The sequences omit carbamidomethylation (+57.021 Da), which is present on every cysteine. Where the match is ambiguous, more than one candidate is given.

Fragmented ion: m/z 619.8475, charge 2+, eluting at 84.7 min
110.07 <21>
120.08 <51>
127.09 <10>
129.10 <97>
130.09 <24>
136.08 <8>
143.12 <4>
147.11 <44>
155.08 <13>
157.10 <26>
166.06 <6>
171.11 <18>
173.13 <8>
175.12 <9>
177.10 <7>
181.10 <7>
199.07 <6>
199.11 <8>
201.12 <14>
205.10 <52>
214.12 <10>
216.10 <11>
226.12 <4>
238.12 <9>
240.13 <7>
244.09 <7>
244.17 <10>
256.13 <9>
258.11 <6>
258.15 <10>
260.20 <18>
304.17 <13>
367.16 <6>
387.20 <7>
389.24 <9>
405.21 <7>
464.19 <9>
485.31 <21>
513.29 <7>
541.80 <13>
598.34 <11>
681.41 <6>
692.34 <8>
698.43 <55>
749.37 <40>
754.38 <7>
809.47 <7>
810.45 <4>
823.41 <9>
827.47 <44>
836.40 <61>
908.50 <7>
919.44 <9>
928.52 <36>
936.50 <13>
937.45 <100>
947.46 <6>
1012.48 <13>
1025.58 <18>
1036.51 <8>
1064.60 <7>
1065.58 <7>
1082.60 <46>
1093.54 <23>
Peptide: [+43.0058]-LGPTEGRPQLK
Posterior probability: 99%
Alternatives: none
Formula: C53H91N17O17; Monoisotopic mass: 1237.6779 Da; Mass error: +2.1 ppm; Bonds covered: 8 of 10; Protein's organism: Homo sapiens; Stretches of unproven order: G6-R7, P8-Q9
Fragment assignments: {"127.09": "internal GP-CO", "129.10": "a1", "130.09": "y1-NH3", "147.11": "y1", "155.08": "internal GP", "157.10": "b1", "171.11": "internal PT-CO", "181.10": "internal PT-H2O", "199.11": "internal PT", "214.12": "b2", "226.12": "internal PQ", "238.12": "internal GPT-H2O", "256.13": "internal GPT", "260.20": "y2", "485.31": "y4", "513.29": "y9²⁺", "541.80": "y10²⁺", "681.41": "y6-NH3", "698.43": "y6", "754.38": "b7", "809.47": "y7-H2O", "810.45": "y7-NH3", "827.47": "y7", "928.52": "y8", "1025.58": "y9", "1064.60": "y10-H2O", "1082.60": "y10"}

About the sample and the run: The material is from Homo sapiens. Sample conditions: strain: HEK293T; material: cells; method: Q Exactive, data-dependent MS/MS. Digestion of the proteins employed trypsin. Method used for fragmentation: HCD.